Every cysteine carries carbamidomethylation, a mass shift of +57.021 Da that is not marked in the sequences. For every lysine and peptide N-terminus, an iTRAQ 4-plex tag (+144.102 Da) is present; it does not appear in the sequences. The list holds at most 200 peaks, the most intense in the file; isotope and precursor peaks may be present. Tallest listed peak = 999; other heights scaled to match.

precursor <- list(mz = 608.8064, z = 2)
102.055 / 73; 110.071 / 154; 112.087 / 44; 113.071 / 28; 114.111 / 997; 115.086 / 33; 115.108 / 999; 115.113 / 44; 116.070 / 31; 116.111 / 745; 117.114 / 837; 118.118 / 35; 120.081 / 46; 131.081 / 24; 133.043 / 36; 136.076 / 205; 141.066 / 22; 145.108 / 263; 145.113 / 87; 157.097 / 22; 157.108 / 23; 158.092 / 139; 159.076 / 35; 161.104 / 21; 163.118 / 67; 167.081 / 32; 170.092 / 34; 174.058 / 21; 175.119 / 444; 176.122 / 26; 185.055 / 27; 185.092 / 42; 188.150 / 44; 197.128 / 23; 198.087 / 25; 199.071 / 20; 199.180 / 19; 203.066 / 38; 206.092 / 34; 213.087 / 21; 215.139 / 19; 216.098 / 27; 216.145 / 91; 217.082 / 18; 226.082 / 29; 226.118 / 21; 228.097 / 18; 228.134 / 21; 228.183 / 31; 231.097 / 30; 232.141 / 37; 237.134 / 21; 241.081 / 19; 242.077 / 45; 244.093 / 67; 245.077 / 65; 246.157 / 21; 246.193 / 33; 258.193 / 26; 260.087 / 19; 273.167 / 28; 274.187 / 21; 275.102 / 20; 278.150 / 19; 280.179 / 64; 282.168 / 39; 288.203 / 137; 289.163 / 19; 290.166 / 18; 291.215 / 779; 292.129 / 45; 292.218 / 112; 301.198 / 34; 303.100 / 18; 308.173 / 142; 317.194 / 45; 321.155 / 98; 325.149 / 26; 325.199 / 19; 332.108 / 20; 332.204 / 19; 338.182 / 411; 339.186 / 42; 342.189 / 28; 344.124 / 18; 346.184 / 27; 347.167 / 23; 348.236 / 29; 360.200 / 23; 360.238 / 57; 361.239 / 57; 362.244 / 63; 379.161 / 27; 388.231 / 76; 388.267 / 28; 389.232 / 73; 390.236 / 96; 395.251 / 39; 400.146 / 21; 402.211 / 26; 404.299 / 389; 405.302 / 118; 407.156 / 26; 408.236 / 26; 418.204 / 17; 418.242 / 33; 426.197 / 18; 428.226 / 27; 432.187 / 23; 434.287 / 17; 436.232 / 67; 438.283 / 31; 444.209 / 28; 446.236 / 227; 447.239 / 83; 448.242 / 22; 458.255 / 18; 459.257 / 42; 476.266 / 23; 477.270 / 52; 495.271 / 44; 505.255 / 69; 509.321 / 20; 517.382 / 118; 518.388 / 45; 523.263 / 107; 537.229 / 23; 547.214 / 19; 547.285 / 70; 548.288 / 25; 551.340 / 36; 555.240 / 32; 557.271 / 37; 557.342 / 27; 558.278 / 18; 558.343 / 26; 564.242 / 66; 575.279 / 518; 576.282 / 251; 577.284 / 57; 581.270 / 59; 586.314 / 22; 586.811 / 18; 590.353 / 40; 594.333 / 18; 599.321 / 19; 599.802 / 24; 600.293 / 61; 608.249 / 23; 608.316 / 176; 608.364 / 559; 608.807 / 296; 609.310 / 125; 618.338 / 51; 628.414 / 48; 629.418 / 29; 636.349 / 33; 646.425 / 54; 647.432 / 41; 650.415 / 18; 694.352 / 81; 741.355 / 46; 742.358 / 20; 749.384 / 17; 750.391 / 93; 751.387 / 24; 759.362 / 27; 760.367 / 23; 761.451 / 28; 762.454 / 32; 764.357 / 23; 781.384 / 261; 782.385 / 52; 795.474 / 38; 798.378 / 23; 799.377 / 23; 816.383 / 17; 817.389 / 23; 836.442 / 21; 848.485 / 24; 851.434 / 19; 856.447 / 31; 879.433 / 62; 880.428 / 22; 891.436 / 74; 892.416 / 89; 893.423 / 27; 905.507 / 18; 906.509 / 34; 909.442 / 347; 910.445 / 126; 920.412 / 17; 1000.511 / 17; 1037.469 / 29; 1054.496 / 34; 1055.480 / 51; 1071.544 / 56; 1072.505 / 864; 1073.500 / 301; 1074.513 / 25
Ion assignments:
imm. E	102.055
imm. R-NH3	112.087
reporter ion	114.111
reporter ion	115.108
reporter ion	115.113
reporter ion	116.111
reporter ion	117.114
reporter ion 13C	118.118
imm. Y	136.076
tag ion	145.108
y1-H2O	157.108
y1-NH3	158.092
y1	175.119
y1 13C	176.122
a1	280.179
b1	308.173
y2-NH3	321.155
y2	338.182
y2 13C	339.186
int(NEY)	407.156
a2	408.236
b2	436.232
int(SLNE)	444.209
a3	495.271
b3-H2O	505.255
b3	523.263
y4-NH3	564.242
y4	581.270
precursor-H2O^2	599.802
precursor-NH3^2	600.293
precursor^2	608.807
precursor^2 13C	609.310
b4-H2O	618.338
b4	636.349
y5	694.352
b5	750.391
y6-NH3	764.357
y6	781.384
y6 13C	782.385
a6	851.434
b6	879.433
y7-H2O	891.436
y7-NH3	892.416
y7-NH3 13C	893.423
y7	909.442
y7 13C	910.445
ID: YQSLNEYR (99%)
PTMs: only the fixed ones
Chemical formula: C51[13C]3H81N14[15N]O17
Calculated monoisotopic mass: 1215.6006 Da
Bond coverage: 7 of 7
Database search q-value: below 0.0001
Source protein: Prostaglandin G/H synthase 2 (Ptgs2, Q05769)
Position in protein: 446-453
Organism: Mus musculus
Observed mass: 1215.598 Da

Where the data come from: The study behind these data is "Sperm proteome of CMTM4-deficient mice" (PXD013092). Sample from Mus musculus. Sample details: material: sperm; itraq mix: Cmtm4 knockout and wild type. Digestion of the proteins employed trypsin. Acquired on Q Exactive.